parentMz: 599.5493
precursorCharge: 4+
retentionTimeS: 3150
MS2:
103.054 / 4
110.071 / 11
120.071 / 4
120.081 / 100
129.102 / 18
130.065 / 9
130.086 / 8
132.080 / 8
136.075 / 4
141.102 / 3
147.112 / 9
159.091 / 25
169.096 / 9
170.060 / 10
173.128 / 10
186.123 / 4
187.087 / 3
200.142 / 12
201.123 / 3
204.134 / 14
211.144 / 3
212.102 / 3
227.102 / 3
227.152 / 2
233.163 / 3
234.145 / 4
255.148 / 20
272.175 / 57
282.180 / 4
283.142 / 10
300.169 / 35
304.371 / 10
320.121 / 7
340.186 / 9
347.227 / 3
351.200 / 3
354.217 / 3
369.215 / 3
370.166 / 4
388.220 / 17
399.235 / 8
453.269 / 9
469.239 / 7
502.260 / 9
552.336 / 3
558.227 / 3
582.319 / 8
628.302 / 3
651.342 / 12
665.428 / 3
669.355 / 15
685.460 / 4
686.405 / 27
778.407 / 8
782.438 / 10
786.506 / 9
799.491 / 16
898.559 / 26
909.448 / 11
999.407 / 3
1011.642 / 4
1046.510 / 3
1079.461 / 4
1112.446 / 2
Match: N(+0.98)GKPAISLFGDFTHMYINPSGK
How sure: 0.90
Elemental formula: C109H163N27O32S; Monoisotopic mass: 2394.1678 Da; Intensity explained: 43%; Cleavages seen: 11 of 21; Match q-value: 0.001; Residues the ladder does not order: N1-A5, F9-T13, Y16-I17, P19-S20
Assigned peaks:
- 110.07: imm. H
- 120.08: imm. F
- 129.10: y1-H2O
- 130.09: y1-NH3
- 136.08: imm. Y
- 147.11: y1
- 186.12: y2-H2O
- 204.13: y2
- 282.18: internal PAI
- 283.14: b3-H2O
- 320.12: internal FGD
- 369.22: internal PAIS
- 388.22: y4
- 469.24: b5
- 502.26: y5
- 582.32: b6
- 651.34: b7-H2O
- 669.36: b7
- 778.41: y7
- 782.44: b8
- 909.45: y8
- 1046.51: y9

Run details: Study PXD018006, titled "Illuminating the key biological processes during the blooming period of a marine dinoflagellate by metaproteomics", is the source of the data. The origin of the sample is Prorocentrum donghaiense. Conditions of this sample: material: cells (field phytoplankton); setting: coastal sea, dinoflagellate bloom area; extract: tryptic peptides, high-pH reversed-phase fraction. Enzymatic digestion was performed using trypsin. Fragment spectra were generated by HCD and measured on Q Exactive HF.